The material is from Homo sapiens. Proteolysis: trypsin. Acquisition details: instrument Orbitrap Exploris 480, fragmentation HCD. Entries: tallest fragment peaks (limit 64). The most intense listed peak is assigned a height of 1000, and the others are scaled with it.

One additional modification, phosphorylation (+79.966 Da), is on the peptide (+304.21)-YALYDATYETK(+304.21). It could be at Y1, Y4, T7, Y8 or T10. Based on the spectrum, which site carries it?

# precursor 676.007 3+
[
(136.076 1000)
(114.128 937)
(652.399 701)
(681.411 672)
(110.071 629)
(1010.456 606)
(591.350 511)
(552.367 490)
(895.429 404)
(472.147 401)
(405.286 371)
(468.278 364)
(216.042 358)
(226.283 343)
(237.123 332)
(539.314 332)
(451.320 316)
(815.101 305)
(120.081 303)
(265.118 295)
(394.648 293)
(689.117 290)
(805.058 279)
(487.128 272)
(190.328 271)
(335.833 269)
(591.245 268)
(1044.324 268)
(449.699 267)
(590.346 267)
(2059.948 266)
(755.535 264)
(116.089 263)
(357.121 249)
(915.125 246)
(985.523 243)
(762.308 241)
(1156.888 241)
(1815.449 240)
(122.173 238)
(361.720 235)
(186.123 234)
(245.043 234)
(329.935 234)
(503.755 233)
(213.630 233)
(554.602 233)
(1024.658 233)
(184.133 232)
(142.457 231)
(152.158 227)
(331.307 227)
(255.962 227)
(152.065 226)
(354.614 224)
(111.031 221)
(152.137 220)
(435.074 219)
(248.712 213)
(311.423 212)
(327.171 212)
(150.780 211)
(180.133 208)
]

(+304.21)-YALY(+79.97)DATYETK(+304.21), modified at Y4. Localization to Y4 is in line with b1 at 468.278, b2 at 539.314 and b3 at 652.399; localization to Y1 is not. The observation of b4 at 895.429 and b5 at 1010.456 is consistent with Y4 and inconsistent with T7. What is seen for b4 at 895.429 and b5 at 1010.456 fits Y4 and does not fit Y8.

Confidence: confident
Fragment ions:
y1	451.320
y2	552.367
y3	681.411
b1	468.278
b2	539.314
b3	652.399
b4	895.429
b5	1010.456
int LY(+79.97)D	472.147
imm(Y)	136.076
imm(Y(ph))	216.042